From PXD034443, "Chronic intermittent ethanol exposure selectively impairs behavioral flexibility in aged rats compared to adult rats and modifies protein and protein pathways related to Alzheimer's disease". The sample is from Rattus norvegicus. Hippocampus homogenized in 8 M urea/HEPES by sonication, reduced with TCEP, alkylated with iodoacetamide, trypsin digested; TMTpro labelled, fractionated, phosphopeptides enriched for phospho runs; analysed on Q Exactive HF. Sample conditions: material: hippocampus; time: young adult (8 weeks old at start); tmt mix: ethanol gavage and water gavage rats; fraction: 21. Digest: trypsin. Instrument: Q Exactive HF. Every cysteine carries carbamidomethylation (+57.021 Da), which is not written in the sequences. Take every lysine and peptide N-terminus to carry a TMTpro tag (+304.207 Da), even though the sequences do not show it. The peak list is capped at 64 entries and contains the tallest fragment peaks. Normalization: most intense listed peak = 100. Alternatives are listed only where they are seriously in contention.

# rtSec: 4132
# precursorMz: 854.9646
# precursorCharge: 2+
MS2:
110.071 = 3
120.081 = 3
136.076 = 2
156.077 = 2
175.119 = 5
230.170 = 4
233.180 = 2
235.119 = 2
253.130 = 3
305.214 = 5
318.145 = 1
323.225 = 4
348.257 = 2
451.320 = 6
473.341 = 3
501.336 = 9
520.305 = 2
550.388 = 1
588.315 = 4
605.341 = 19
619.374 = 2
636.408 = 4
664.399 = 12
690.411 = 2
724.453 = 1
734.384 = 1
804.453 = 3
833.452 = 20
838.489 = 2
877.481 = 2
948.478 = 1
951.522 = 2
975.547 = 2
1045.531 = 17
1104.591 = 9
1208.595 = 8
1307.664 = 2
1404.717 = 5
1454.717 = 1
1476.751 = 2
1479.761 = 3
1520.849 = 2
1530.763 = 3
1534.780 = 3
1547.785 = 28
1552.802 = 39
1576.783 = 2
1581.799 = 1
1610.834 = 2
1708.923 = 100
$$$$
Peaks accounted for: y1 at 175.12, y5 at 605.34, y6 at 734.38, y7 at 833.45, y8 at 948.48, y9 at 1045.53, y10 at 1208.60, y11 at 1307.66, b2 at 501.34, b3 at 664.40, b6 at 975.55, b7 at 1104.59, y5-NH3 at 588.32, a2 at 473.34, a3 at 636.41, precursor at 1708.92, int PGY at 318.15, imm Y at 136.08, whole tag at 305.21
Peptide: PVYPDVEPGYLR
Conf.: 0.99
Modifications: only the fixed ones
Chemical formula: C74[13C]7H122N16[15N]2O22
Calculated mass: 1707.9157 Da
Precursor mass error: -0.6 ppm
Share of listed intensity explained: 61%
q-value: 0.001
Measured neutral mass: 1707.915 Da
Stretches of unproven order: P8-L11